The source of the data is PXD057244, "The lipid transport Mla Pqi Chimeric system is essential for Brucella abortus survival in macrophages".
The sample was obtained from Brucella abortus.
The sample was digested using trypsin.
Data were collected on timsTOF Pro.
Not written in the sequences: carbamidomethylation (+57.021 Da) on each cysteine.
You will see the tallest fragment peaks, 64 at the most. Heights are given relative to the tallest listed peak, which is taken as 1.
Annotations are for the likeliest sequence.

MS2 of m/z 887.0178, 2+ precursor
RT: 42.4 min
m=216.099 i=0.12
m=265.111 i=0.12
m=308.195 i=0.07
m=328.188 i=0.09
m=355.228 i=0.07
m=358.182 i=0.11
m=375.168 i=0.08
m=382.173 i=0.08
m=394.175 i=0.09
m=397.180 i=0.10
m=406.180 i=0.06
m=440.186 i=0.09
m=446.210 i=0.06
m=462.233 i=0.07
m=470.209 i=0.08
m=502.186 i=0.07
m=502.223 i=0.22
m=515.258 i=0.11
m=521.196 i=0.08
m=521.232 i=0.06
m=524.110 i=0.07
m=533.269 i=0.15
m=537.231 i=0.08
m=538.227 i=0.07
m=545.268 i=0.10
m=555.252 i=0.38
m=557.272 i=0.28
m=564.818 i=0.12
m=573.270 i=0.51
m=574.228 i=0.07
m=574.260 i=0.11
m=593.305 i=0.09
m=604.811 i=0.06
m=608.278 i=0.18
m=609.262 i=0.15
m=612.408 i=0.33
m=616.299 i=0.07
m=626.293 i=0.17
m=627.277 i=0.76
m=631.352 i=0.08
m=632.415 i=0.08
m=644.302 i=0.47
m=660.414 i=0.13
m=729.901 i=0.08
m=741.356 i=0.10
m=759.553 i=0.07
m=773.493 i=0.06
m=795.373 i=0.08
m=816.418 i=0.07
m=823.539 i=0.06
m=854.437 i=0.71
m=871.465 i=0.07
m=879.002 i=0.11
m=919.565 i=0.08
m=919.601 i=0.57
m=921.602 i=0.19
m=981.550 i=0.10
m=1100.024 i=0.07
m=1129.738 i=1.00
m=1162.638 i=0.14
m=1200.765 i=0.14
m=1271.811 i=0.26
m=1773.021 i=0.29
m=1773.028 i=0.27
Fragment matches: 612.408 is y6, 919.601 is y9 +PPI, 1129.738 is y11 +PL, 1200.765 is y12 +A, 1271.811 is y13 +A, 502.223 is b5, 573.270 is b6 +A, 644.302 is b7 +A, 741.356 is b8 +P, 854.437 is b9 +L, 555.252 is b6-H2O, 626.293 is b7-H2O, 627.277 is b7-NH3, 545.268 is a6, 1773.028 is precursor, 216.099 is int(SQ)
Leading candidate: SASQQAAPLPPIPVGVIK
Confidence in the match: 0.90
PTMs: none
Molecular formula: C81H137N21O23
Calculated mass: 1772.0196 Da
Mass error: +0.8 ppm
Intensity explained: 56%
Bonds covered: 6 of 17
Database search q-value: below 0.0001
Protein's organism: Brucella abortus
Neutral mass: 1772.021 Da
Order not fixed by the main ion series: S1-Q5, P10-I12, P13-K18